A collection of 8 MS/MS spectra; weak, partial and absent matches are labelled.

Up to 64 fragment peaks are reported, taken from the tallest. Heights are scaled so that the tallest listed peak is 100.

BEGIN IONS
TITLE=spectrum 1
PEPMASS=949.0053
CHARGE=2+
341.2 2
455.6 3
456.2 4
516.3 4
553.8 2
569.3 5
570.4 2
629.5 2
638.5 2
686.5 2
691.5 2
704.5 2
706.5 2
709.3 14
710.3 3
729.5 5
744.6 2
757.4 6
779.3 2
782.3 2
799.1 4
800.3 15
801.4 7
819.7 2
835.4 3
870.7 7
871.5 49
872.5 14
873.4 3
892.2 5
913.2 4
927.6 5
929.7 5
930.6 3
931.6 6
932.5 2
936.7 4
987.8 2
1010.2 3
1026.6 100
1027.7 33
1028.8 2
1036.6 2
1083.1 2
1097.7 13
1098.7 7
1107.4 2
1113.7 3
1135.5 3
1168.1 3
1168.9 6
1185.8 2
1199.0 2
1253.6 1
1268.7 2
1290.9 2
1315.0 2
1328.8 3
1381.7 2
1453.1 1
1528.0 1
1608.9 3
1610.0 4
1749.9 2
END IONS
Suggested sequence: (carb)-ALLDLC(cam)AAPGGWLQVAAK
Estimated confidence: highly likely, 90%
Modifications: carbamylation on the N-terminus and carbamidomethylation on C6 | Molecular formula: C85H137N23O24S | Theoretical neutral mass: 1895.9928 Da | Precursor error: +1.7 ppm | Matched intensity: 66% | Neutral mass: 1895.996 Da
Marked peaks:
| m/z | ion |
|---|---|
| 516.3 | y5+ |
| 629.5 | y6+ +L |
| 929.7 | y9+ +GGW |
| 1026.6 | y10+ +P |
| 1097.7 | y11+ +A |
| 1328.8 | y13+ +C(cam)A |
| 892.2 | y17++ |
| 341.2 | b3+ +(carb)-ALL |
| 456.2 | b4+ +D |
| 569.3 | b5+ +L |
| 729.5 | b6+ +C(cam) |
| 800.3 | b7+ +A |
| 871.5 | b8+ +A |
| 1268.7 | b12+ |
| 1381.7 | b13+ +L |
| 1608.9 | b15+ +QV |
| 782.3 | b7-H2O+ |
| 570.4 | b5+ isotope |
| 801.4 | b7+ isotope |
| 930.6 | y9+ isotope |
| 1027.7 | y10+ isotope |
| 1098.7 | y11+ isotope |

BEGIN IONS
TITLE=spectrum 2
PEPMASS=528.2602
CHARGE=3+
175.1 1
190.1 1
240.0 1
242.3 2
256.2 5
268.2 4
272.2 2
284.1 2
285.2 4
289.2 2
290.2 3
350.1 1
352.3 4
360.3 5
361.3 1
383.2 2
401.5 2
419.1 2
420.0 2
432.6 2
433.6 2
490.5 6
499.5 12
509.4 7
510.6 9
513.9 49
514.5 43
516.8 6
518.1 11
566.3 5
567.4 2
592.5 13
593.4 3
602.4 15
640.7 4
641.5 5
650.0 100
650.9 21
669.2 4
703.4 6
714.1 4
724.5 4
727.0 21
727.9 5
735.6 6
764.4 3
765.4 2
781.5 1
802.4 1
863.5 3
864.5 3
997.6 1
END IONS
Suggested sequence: (carb)-LKDYAFVHFEDR
Estimated confidence: about even, 55%
Could also be: LK(carb)DYAFVHFEDR - less likely, 30%
The fragments leave the site open.
Neutral mass: 1581.759 Da
Marked peaks, assuming the first:
| m/z | ion |
|---|---|
| 290.2 | y2+ +DR |
| 419.1 | y3+ +E |
| 566.3 | y4+ +F |
| 703.4 | y5+ +H |
| 352.3 | y5++ |
| 802.4 | y6+ +V |
| 510.6 | y8++ +AF |
| 592.5 | y9++ +Y |
| 650.0 | y10++ +D |
| 714.1 | y11++ +K |
| 285.2 | b2+ +(carb)-LK |
| 781.5 | b6+ |
| 509.4 | b8++ +VH |
| 764.4 | b6-NH3+ |
| 863.5 | b7-NH3+ |
| 567.4 | y4+ isotope |

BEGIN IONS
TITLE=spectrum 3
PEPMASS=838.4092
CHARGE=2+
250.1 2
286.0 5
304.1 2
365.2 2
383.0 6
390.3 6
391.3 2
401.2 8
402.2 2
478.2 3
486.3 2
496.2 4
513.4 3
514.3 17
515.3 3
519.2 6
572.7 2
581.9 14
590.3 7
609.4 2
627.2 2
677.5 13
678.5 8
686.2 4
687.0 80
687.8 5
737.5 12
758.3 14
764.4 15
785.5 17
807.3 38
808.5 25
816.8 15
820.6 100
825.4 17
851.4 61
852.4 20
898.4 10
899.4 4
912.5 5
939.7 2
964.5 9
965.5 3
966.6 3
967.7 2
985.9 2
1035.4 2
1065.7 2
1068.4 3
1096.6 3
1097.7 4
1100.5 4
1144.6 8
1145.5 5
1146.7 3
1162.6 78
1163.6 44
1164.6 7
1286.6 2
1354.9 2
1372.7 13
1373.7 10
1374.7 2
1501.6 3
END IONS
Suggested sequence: (fo)-SSTPLPTISSSAENTR
Estimated confidence: highly likely, 85%
Could also be: another sequence or form - less likely, 15%
Modifications: formylation on the N-terminus | Molecular formula: C68H114N20O29 | Theoretical neutral mass: 1674.8061 Da | Precursor error: -1.3 ppm | Matched intensity: 60% | Source protein: Lamina-associated polypeptide 2, isoform alpha (TMPO, P42166) | Neutral mass: 1674.804 Da
Marked peaks:
| m/z | ion |
|---|---|
| 390.3 | y3+ +NTR |
| 519.2 | y4+ +E |
| 590.3 | y5+ +A |
| 677.5 | y6+ +S |
| 764.4 | y7+ +S |
| 851.4 | y8+ +S |
| 964.5 | y9+ +I |
| 1065.7 | y10+ +T |
| 1162.6 | y11+ +P |
| 581.9 | y11++ |
| 1372.7 | y13+ +PL |
| 687.0 | y13++ |
| 737.5 | y14++ +T |
| 304.1 | b3+ +(fo)-SST |
| 401.2 | b4+ +P |
| 514.3 | b5+ +L |
| 825.4 | b8+ +PTI |
| 912.5 | b9+ +S |
| 1286.6 | b13+ |
| 1501.6 | b15+ +NT |
| 1144.6 | y11-H2O+ |
| 286.0 | b3-H2O+ |
| 496.2 | b5-H2O+ |
| 486.3 | a5+ |
| 402.2 | b4+ isotope |
| 515.3 | b5+ isotope |
| 852.4 | y8+ isotope |
| 965.5 | y9+ isotope |
| 1163.6 | y11+ isotope |
| 1373.7 | y13+ isotope |

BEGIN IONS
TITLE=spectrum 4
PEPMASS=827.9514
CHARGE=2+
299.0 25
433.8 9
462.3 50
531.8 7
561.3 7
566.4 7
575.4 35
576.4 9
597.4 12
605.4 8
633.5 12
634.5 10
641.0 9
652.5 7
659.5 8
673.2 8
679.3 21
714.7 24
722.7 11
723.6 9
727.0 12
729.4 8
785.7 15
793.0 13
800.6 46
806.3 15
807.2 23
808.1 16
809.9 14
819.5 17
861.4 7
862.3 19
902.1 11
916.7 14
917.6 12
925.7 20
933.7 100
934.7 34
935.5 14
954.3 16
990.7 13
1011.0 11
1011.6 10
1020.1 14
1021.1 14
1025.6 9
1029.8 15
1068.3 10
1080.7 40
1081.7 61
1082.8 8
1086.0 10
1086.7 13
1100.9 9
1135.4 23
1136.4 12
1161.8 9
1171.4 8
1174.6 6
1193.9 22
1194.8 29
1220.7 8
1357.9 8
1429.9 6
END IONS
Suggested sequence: (carb)-AIAYLFPSGLFEKR
Estimated confidence: about even, 40%
Could also be: another sequence or form - about even, 60%
Neutral mass: 1653.888 Da
Marked peaks:
| m/z | ion |
|---|---|
| 933.7 | y8+ |
| 1080.7 | y9+ +F |
| 1193.9 | y10+ +L |
| 597.4 | y10++ |
| 679.3 | y11++ +Y |
| 714.7 | y12++ +A |
| 299.0 | b3+ +(carb)-AIA |
| 462.3 | b4+ +Y |
| 575.4 | b5+ +L |
| 722.7 | b6+ +F |
| 561.3 | y4-H2O+ |
| 531.8 | y9-H2O++ |
| 576.4 | b5+ isotope |
| 934.7 | y8+ isotope |

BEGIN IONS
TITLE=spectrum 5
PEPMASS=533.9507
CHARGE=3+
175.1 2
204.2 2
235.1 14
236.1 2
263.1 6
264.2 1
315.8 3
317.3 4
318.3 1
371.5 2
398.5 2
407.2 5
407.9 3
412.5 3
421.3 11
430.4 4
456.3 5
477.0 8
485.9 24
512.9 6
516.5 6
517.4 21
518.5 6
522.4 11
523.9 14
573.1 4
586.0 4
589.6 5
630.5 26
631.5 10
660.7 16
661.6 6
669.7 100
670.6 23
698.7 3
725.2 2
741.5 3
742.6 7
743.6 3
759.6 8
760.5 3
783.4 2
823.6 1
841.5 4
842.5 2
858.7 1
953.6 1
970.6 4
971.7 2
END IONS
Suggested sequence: DFN(deam)HINVELSLLGK
Estimated confidence: about even, 55%
Could also be: DFNHIN(deam)VELSLLGK - about even, 40%
The fragments leave the site open.
Neutral mass: 1598.830 Da
Marked peaks, assuming the first:
| m/z | ion |
|---|---|
| 204.2 | y2+ +GK |
| 317.3 | y3+ +L |
| 430.4 | y4+ +L |
| 517.4 | y5+ +S |
| 630.5 | y6+ +L |
| 315.8 | y6++ |
| 759.6 | y7+ +E |
| 669.7 | y12++ |
| 263.1 | b2+ +DF |
| 841.5 | b7+ |
| 970.6 | b8+ +E |
| 485.9 | b8++ |
| 586.0 | b10++ +LS |
| 660.7 | y12-H2O++ |
| 477.0 | b8-H2O++ |
| 235.1 | a2+ |
| 518.5 | y5+ isotope |
| 631.5 | y6+ isotope |
| 760.5 | y7+ isotope |
| 842.5 | b7+ isotope |
| 971.7 | b8+ isotope |

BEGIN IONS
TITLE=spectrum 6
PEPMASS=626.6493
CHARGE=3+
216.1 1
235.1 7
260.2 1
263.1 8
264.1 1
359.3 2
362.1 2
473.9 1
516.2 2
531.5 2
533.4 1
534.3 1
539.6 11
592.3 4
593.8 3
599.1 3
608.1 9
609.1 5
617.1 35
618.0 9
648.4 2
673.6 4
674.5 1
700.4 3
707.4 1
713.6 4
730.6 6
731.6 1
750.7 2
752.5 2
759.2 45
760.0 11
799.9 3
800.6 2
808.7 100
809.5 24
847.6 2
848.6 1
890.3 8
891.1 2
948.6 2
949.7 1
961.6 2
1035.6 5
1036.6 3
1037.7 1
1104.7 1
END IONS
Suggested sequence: VYVGNLGNN(deam)GNKTELER
Estimated confidence: more likely than not, 80%
Could also be: VYVGNLGNNGN(deam)KTELER - less likely, 5%; another sequence or form - less likely, 15%
The fragments leave the site open.
Source protein: Serine/arginine-rich splicing factor 3 (SRSF3, P84103) | Neutral mass: 1876.926 Da
Marked peaks, assuming the first:
| m/z | ion |
|---|---|
| 617.1 | y11++ |
| 673.6 | y12++ +L |
| 730.6 | y13++ +N |
| 759.2 | y14++ +G |
| 808.7 | y15++ +V |
| 539.6 | y15+++ |
| 890.3 | y16++ +Y |
| 593.8 | y16+++ |
| 263.1 | b2+ +VY |
| 362.1 | b3+ +V |
| 516.2 | b5-NH3+ |
| 235.1 | a2+ |

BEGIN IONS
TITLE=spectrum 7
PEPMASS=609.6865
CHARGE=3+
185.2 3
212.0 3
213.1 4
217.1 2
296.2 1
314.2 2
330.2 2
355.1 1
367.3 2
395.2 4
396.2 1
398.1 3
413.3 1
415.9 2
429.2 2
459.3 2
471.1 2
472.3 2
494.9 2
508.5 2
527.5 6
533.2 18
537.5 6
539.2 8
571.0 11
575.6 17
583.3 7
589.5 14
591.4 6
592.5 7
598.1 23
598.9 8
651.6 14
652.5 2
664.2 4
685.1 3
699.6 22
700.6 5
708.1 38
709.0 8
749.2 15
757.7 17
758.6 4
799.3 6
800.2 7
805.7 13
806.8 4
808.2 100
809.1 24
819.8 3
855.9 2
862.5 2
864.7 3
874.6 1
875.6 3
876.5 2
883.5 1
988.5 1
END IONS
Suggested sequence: no reliable match
Neutral mass: 1826.038 Da

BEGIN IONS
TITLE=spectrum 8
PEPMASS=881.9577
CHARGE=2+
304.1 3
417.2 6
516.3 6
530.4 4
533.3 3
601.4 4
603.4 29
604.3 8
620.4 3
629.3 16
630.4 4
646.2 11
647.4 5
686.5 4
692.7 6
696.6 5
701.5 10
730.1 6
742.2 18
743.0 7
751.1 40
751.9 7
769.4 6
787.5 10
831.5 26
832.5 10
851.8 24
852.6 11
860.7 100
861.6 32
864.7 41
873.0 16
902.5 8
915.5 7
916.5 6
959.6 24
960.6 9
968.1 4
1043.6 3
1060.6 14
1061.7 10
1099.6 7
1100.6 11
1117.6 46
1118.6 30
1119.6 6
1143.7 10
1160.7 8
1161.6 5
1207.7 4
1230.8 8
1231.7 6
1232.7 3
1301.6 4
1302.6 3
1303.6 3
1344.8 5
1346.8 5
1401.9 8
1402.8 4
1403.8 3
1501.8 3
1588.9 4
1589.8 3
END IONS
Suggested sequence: VYVGNLGTGAGK(carb)GELER
Estimated confidence: highly likely, 90%
Modifications: carbamylation on K12 | Molecular formula: C75H123N23O26 | Theoretical neutral mass: 1761.9010 Da | Precursor error: -0.1 ppm | Matched intensity: 59% | Neutral mass: 1761.901 Da
Marked peaks:
| m/z | ion |
|---|---|
| 304.1 | y2+ +ER |
| 417.2 | y3+ +L |
| 603.4 | y5+ +GE |
| 831.5 | y7+ +GK(carb) |
| 902.5 | y8+ +A |
| 959.6 | y9+ +G |
| 1060.6 | y10+ +T |
| 1117.6 | y11+ +G |
| 1230.8 | y12+ +L |
| 1344.8 | y13+ +N |
| 1401.9 | y14+ +G |
| 701.5 | y14++ |
| 751.1 | y15++ +V |
| 533.3 | b5+ |
| 1160.7 | b12+ |
| 1346.8 | b14+ +GE |
| 1588.9 | b16+ +LE |
| 1043.6 | y10-NH3+ |
| 1099.6 | y11-H2O+ |
| 1100.6 | y11-NH3+ |
| 742.2 | y15-H2O++ |
| 516.3 | b5-NH3+ |
| 629.3 | b6-NH3+ |
| 686.5 | b7-NH3+ |
| 787.5 | b8-NH3+ |
| 915.5 | b10-NH3+ |
| 1143.7 | b12-NH3+ |
| 873.0 | prec-H2O++ |
| 604.3 | y5+ isotope |
| 630.4 | b6-NH3+ isotope |
| 832.5 | y7+ isotope |
| 960.6 | y9+ isotope |
| 1061.7 | y10+ isotope |
| 1118.6 | y11+ isotope |
| 1161.6 | b12+ isotope |
| 1231.7 | y12+ isotope |
| 1402.8 | y14+ isotope |
| 1589.8 | b16+ isotope |

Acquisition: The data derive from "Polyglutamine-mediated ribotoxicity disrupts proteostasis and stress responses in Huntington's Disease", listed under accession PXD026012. The study's record names Homo sapiens and Mus musculus. Enzymatic digestion was performed using trypsin. MS2 resolution: low (0.5 m/z tolerance).